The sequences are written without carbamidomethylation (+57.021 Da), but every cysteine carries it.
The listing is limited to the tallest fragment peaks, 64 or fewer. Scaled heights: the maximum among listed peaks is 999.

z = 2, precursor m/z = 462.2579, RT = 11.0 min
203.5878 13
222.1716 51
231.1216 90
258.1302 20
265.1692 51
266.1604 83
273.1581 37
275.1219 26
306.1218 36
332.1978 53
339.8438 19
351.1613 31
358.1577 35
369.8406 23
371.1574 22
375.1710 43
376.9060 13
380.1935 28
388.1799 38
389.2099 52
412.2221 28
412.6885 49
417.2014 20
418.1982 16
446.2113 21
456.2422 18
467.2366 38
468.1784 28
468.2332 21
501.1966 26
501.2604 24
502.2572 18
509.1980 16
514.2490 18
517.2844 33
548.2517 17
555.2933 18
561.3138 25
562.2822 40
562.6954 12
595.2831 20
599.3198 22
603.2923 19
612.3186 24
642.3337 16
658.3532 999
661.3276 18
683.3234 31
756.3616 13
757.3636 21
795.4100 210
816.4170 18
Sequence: KHPGESLR
How sure: 75%
Precursor neutral mass: 922.501 Da
Assigned peaks:
y6	658.3532
y7 +H	795.4100
b2 +KH	266.1604
y7-H2O++	389.2099
int(PGES)	371.1574

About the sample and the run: The origin of the sample is Caulobacter vibrioides NA1000. Sample conditions: strain: NA1000; material: whole cells. enzyme=trypsin. These spectra were measured on timsTOF Pro.